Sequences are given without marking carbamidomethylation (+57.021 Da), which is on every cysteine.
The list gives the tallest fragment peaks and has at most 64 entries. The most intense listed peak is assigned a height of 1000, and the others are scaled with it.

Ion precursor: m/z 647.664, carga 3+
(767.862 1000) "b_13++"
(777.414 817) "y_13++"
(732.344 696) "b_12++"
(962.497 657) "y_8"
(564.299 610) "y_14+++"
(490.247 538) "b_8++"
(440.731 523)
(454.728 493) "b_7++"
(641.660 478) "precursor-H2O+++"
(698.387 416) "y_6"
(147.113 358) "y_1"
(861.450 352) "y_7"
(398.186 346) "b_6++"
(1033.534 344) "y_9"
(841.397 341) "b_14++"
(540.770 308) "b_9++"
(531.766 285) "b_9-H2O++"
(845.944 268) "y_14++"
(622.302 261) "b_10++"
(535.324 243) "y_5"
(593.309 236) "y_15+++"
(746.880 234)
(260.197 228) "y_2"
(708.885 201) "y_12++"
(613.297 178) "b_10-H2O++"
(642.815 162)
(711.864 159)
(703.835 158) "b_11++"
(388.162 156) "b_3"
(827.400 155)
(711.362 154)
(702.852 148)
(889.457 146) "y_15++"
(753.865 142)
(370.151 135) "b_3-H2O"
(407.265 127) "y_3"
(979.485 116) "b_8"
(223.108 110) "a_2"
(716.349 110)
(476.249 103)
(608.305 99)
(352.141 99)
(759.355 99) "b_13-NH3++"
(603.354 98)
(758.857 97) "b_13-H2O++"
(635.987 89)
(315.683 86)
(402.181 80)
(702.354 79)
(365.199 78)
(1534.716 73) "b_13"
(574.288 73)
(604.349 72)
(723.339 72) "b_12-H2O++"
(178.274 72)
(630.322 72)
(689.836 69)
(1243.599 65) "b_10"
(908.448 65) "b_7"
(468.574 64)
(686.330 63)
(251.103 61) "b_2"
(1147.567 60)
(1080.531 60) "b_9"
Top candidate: YSHHRNIATYYGAFIK
Confidence in the match: 0.99
Also possible: none
Modifications: none
Bond coverage: 14 of 15
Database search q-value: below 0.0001
Residues whose order the peaks leave open: R5-N6

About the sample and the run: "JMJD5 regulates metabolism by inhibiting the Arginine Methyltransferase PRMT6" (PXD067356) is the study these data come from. The study's record names Homo sapiens and Mus musculus. Experimental condition: genotype: JMJD5 wild type. Proteolytic enzyme: trypsin. Fragmentation by HCD; spectra measured on Orbitrap Fusion Lumos.